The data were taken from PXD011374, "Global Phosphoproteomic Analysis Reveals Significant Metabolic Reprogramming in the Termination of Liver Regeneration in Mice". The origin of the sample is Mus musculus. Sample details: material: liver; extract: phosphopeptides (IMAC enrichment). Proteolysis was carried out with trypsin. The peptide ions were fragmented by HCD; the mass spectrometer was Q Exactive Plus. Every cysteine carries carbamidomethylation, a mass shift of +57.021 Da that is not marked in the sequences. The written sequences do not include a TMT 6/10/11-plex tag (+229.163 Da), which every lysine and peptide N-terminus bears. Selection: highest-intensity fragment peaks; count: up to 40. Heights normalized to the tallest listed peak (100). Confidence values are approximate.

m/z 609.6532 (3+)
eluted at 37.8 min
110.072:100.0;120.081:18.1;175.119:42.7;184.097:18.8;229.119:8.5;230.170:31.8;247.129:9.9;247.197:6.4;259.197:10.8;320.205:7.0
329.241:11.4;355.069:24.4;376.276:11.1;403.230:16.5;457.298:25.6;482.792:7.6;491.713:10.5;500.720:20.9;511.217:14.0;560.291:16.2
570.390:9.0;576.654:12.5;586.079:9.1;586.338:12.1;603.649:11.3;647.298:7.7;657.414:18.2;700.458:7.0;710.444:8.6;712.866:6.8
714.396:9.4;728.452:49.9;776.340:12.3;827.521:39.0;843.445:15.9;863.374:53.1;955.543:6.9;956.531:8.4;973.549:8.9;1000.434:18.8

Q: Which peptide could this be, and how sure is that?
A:
1. VQISAVHSEEDIDR, very high

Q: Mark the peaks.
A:
| m/z | ion |
|---|---|
| 175.119 | y1+ +R |
| 403.230 | y3+ +ID |
| 647.298 | y5+ +ED |
| 776.340 | y6+ +E |
| 863.374 | y7+ +S |
| 1000.434 | y8+ +H |
| 500.720 | y8++ |
| 329.241 | b1+ +V |
| 457.298 | b2+ +Q |
| 657.414 | b4+ +IS |
| 728.452 | b5+ +A |
| 827.521 | b6+ +V |
| 482.792 | b7++ +H |
| 712.866 | b11++ |
| 491.713 | y8-H2O++ |
| 710.444 | b5-H2O+ |
| 700.458 | a5+ |
| 603.649 | precursor-H2O+++ |
| 229.119 | int DI |
| 110.072 | imm(H) |
| 230.170 | whole tag |

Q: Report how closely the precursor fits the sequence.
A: m/z calculated: 609.6530. Resulting error: +0.3 ppm.